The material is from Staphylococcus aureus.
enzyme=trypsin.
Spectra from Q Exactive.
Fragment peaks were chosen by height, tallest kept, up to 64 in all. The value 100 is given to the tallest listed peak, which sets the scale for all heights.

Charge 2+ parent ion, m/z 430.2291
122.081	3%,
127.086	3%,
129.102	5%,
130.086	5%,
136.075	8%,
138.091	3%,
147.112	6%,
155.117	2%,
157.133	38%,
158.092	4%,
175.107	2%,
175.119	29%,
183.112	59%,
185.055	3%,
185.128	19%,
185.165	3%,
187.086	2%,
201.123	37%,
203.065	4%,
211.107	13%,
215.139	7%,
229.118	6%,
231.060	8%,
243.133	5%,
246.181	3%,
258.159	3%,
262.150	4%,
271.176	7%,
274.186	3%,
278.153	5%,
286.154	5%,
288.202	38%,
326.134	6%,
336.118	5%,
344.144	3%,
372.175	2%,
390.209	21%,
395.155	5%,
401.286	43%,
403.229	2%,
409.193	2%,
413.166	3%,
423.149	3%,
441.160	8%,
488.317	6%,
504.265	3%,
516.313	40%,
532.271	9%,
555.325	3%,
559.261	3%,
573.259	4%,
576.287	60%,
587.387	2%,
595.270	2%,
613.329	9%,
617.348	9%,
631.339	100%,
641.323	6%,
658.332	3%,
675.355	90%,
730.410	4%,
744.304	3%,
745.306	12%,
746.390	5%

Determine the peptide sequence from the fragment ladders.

Precursor: m/z 430.2291; charge: 2+; neutral mass: 858.444 Da.

Beginning at water plus a proton (19.018), read the y ions from the C-terminus:
y1 175.119: +156.101 = R
y2 288.202: +113.083 = L/I
y3 401.286: +113.084 = L/I
y4 516.313: +115.027 = D
y5 631.339: +115.026 = D
y6 730.410: +99.071 = V
From the last y ion to the intact peptide (MH+): 129.04 = E

b ions read from the N-terminal end; the starting point is a proton (1.007):
b2 229.118: +228.111 = a gap (could be D + L/I, or E + V, or M + P, in either order)
b3 344.144: +115.026 = D

For the matched peptide, EVDDIIR, the calculated mass is 858.445 Da. The masses do not tell L from I, so that choice is not read from the ladders.

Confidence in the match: firm, 99%
Peak annotations: 158.092 is y_1-NH3; 175.119 is y_1; 201.123 is a_2; 203.065 is internal-DD-CO; 211.107 is b_2-H2O; 229.118 is b_2; 231.060 is internal-DD; 271.176 is y_2-NH3; 288.202 is y_2; 326.134 is b_3-H2O; 344.144 is b_3; 401.286 is y_3; 441.160 is b_4-H2O; 516.313 is y_4; 613.329 is y_5-H2O; 631.339 is y_5; 730.410 is y_6